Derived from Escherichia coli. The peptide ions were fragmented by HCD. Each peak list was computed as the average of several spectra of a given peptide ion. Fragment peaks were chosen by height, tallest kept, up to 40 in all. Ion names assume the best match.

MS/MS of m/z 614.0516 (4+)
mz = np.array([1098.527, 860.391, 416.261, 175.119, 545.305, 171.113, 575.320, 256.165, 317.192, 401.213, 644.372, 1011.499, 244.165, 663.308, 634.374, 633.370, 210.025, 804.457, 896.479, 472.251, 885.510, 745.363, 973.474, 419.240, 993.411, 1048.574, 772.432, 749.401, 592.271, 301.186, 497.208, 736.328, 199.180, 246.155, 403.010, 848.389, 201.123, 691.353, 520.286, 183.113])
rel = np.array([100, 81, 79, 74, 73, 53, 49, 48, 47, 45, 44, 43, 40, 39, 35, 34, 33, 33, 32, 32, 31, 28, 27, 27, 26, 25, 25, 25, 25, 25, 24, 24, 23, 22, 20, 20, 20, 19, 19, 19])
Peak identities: y1 175.119 | y2 246.155 | y3 317.192 | y4 416.261 | y5 545.305 | y6 644.372 | y7 772.432 | y8 885.510 | y9 1048.574 | b5 592.271 | b6 663.308 | b8 848.389
Possible sequences:
* KDNYAAANFSEGHYLQVEVAAR (0.99)
Molecular formula: C108H161N31O35; Calculated mass: 2452.1771 Da; Source protein: Thiamine-binding periplasmic protein (thiB, P31550); Residues: 228-249; Order not shown by the fragments: K1-A5, A7-N8, F9-H13